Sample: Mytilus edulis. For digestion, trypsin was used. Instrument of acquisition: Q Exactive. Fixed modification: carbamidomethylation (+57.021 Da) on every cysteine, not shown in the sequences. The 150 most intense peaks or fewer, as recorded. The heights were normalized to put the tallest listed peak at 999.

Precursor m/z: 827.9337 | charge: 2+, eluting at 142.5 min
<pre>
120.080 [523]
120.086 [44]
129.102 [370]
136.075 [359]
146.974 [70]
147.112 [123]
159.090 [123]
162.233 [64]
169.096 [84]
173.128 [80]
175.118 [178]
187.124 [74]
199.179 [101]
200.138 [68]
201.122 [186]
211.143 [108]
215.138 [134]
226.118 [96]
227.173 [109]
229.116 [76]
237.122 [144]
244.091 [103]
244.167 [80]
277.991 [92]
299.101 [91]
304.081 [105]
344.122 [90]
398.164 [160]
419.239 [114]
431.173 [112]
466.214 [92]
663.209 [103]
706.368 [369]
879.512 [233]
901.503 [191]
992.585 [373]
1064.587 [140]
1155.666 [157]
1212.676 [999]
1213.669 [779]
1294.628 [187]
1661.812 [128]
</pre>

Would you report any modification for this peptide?
No, none.

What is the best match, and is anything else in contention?
  GGDNVGYITFVLFPR, 99%

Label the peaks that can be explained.
  175.118 y(1)
  419.239 y(3)
  879.512 y(7)
  992.585 y(8)
  1155.666 y(9)
  1212.676 y(10)
  344.122 b(4)
  215.138 int. IT
  120.080 F immonium
  136.075 Y immonium
  1213.669 y(10) 13C

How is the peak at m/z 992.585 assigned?
The ion observed at m/z 992.585 is y(8). It represents the last 8 residues (ITFVLFPR), charge 1+.

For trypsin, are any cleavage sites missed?
There are none.

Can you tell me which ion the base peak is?
m/z 1212.676: y(10), the last 10 residues (GYITFVLFPR), charge 1+.